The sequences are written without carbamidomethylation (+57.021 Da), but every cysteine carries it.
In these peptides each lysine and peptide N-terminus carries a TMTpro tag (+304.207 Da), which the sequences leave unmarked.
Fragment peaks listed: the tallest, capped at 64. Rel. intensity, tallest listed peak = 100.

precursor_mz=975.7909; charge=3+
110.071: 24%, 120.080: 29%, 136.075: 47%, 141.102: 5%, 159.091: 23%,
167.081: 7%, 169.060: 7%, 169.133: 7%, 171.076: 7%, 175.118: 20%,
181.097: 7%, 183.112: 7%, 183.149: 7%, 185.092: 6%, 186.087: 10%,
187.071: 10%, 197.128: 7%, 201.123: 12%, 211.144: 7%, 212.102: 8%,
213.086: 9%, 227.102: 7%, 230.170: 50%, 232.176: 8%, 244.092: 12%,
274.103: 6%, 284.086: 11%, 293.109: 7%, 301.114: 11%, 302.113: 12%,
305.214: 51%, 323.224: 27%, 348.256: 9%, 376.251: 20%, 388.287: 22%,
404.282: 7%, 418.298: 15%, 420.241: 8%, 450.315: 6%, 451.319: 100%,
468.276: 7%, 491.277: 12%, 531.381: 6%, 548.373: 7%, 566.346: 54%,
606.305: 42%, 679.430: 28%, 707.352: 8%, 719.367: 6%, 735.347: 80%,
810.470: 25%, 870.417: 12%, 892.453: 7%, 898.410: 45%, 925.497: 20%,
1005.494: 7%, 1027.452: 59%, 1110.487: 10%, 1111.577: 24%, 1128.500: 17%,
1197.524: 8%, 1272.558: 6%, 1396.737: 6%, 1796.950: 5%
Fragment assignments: y1 +K 451.32, y2 +D 566.35, y3 +L 679.43, y4 +M 810.47, y5 +D 925.50, y6 +W 1111.58, b1 +A 376.25, b2 +D 491.28, b3 +D 606.31, b4 +E 735.35, b5 +Y 898.41, b6 +E 1027.45, b7 +T 1128.50, b9 +SG 1272.56, b7-H2O 1110.49, b8-H2O 1197.52, a1 348.26, a4 707.35, a5 870.42, int(GE-H2O) 169.06, int(GQ) 186.09, int(GE) 187.07, int(QD) 244.09, int(SGE) 274.10, int(GQD) 301.11, int(WD) 302.11, Y immonium 136.08, W immonium 159.09, whole tag 305.21
Call: ADDEYETSGEGQDIWDMLDK (prob. 99%)
PTMs: only the fixed ones; Calculated monoisotopic mass: 2924.3519 Da; Precursor error: -0.3 ppm; Bonds covered: 14 of 19; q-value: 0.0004; Source protein: Tyrosyl-DNA phosphodiesterase 1 (Tdp1, Q8BJ37); Location: 142-161; Species: Mus musculus; Precursor neutral mass: 2924.351 Da

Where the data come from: Organism(s): Mus musculus. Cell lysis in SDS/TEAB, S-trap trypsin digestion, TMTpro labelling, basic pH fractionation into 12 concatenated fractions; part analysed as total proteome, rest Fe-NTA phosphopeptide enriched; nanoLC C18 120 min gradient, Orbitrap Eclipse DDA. Sample details: material: chondrocytes; extract: total protein (unenriched); fraction: 01. The digestion used trypsin.